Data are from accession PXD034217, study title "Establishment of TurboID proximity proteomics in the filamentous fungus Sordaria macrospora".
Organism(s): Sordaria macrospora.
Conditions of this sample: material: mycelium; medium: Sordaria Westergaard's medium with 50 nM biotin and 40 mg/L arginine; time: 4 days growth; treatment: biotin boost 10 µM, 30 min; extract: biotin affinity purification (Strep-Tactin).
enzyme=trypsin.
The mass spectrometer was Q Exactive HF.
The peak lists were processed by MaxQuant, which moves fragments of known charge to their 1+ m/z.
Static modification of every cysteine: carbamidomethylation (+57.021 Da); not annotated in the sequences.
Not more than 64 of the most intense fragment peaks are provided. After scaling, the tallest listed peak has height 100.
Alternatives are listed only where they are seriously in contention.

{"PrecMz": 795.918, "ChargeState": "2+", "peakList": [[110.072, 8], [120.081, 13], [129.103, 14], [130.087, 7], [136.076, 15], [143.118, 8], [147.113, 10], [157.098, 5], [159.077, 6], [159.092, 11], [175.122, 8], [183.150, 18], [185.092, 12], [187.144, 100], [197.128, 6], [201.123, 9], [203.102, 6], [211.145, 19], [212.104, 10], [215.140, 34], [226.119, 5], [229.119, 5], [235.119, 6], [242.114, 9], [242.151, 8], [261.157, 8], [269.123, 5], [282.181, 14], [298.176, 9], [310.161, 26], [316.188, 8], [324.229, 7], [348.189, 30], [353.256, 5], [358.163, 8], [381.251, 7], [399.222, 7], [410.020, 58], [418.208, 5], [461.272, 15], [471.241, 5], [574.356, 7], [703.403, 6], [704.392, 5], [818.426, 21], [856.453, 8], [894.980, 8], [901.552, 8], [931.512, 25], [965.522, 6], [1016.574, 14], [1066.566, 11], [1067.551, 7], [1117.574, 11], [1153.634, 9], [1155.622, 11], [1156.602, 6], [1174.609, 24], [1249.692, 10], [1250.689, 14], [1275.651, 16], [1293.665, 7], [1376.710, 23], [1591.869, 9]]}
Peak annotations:
y1 147.11
y2 261.16
y3 348.19
y4 461.27
y5 574.36
y6 703.40
y7 818.43
y8 931.51
y10 1174.61
y11 1275.65
y12 1376.71
b2 215.14
b3 316.19
y1-H2O 129.10
y1-NH3 130.09
y10-H2O 1156.60
b2-H2O 197.13
b3-H2O 298.18
b4-H2O 399.22
a2 187.14
int(TG) 159.08
int(TT-H2O) 185.09
int(IS) 201.12
int(TT) 203.10
int(LD) 229.12
int(LDE) 358.16
Imm-W 159.09
Rank 1: TITTGWLDELISNK
Probability: 0.90
Close rivals: none close
Chemical formula: C71H115N17O24
Explained intensity: 52%
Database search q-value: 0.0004
From protein: Biotin carboxylase (SMACR_09567, A0A8S8ZG96)
Protein's organism: Sordaria macrospora
Precursor neutral mass: 1589.821 Da